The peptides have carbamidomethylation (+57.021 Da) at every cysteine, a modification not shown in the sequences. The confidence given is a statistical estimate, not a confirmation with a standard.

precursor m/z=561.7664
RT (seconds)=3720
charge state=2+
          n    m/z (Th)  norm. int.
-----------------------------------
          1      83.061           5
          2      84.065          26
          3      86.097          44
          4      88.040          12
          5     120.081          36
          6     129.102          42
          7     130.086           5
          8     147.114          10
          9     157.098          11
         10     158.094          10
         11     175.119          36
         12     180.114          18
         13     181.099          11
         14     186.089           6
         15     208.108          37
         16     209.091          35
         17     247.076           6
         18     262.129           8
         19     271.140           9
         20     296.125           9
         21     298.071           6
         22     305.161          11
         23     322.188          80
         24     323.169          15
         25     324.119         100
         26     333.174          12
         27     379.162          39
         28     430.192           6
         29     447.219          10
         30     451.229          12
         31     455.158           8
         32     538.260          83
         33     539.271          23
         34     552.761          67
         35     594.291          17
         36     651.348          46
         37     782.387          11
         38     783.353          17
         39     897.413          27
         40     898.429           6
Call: QPDMLSEFR [0.99]
Mods: none
Explained intensity: 68%
Bonds covered: 7 of 8
Source protein: ATP synthase subunit c (atpE, P0A306)
Protein positions: 33-41
Neutral mass: 1121.518 Da
Peak annotations:
86.097  imm(L/I)
88.040  imm(D)
120.081  imm(F)
158.094  y1-17
175.119  y1
208.108  b2-18
209.091  b2-17
247.076  internal DM
305.161  y2-17
322.188  y2
324.119  b3-17
451.229  y3
455.158  b4-17
538.260  y4
552.761  parent-18(2+)
651.348  y5
782.387  y6
897.413  y7

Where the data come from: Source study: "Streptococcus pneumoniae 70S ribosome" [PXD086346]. Organism: Streptococcus pneumoniae TIGR4. Recorded for this sample: strain: TIGR4; material: purified 70S ribosome; genotype: wild type; extract: in-gel trypsin digest, three gel slices. Proteins were cut into peptides with trypsin. Instrument = Q Exactive HF.